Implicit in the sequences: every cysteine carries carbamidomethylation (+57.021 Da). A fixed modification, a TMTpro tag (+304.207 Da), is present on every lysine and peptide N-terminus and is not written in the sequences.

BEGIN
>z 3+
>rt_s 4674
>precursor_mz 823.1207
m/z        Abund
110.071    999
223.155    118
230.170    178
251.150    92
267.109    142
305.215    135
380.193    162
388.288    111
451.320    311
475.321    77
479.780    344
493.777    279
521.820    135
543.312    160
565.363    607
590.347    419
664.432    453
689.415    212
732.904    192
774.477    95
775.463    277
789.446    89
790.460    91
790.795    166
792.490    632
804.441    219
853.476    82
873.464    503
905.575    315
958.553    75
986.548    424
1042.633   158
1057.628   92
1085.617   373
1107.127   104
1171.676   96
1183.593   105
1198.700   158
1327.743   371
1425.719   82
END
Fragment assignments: 451.320 is y1, 565.363 is y2, 664.432 is y3, 792.490 is y4, 905.575 is y5, 1042.633 is y6, 521.820 is y6++, 1171.676 is y7, 475.321 is b2, 590.347 is b3, 689.415 is b4, 804.441 is b5, 1183.593 is b8, 1425.719 is b10, 774.477 is y4-H2O, 775.463 is y4-NH3, 873.464 is b6-H3PO4, 986.548 is b7-H3PO4, 1085.617 is b8-H3PO4, 1198.700 is b9-H3PO4, 1327.743 is b10-H3PO4, 732.904 is b11-H3PO4++, 789.446 is b12-H3PO4++, 853.476 is b13-H3PO4++, 790.460 is p-H3PO4+++, 223.155 is int HI-CO, 251.150 is int HI, 267.109 is int EH, 380.193 is int IEH, 110.071 is imm. H, 305.215 is tag ion, 790.795 is p-H3PO4+++ M+1
Peptide call: GLDVDS[Phospho]LVIEHIQVNK
Confidence in the match: confident
Modified residues: phosphorylation on S6; Calculated monoisotopic mass: 2466.3380 Da; Mass error: +0.9 ppm; Cleavages seen: 12 of 15; Order taken from the database: G1-L2, S6-V8

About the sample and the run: The sample was taken from Homo sapiens. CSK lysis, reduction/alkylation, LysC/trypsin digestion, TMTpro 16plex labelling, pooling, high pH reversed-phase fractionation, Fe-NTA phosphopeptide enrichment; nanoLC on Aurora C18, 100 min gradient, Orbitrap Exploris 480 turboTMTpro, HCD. Proteins were cut into peptides with trypsin. Instrument: Orbitrap Exploris 480; fragmentation: HCD.